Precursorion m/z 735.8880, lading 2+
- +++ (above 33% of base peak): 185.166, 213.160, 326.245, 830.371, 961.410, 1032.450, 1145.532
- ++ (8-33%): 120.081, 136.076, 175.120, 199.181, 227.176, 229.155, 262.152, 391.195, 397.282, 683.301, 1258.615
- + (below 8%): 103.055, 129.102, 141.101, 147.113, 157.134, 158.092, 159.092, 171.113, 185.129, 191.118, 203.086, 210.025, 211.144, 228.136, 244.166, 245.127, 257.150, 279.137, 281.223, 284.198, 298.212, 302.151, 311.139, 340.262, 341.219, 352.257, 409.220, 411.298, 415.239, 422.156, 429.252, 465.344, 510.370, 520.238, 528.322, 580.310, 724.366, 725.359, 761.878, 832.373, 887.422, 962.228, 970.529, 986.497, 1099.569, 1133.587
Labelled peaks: 120.081: imm. F, 136.076: imm. Y, 157.134: internal IA-CO, 158.092: y(1)-NH3, 175.120: y(1), 185.129: internal IA, 185.166: a(2), 199.181: internal LL-CO, 203.086: internal AM, 213.160: b(2), 227.176: internal LL, 245.127: y(2)-NH3, 262.152: y(2), 298.212: internal LIA, 311.139: internal FY, 326.245: b(3), 340.262: internal LLI, 391.195: y(3), 411.298: internal LLIA, 422.156: internal YEE, 429.252: internal LIAM, 510.370: b(5), 520.238: y(4), 683.301: y(5), 830.371: y(6), 961.410: y(7), 1032.450: y(8), 1145.532: y(9), 1258.615: y(10)
ID: VLLIAMFYEESR [99%]
Chemical formula: C68H107N15O19S; Matched intensity: 82%; Backbone bonds with an ion: 10 of 11; Protein's organism: Gibberella zeae; Residues the ladder does not order: V1-L2

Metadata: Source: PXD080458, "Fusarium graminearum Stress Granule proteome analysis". The sample material stems from Fusarium graminearum. Sample details: extract: stress granule-enriched fraction. Protease: trypsin. MS instrument: Q Exactive.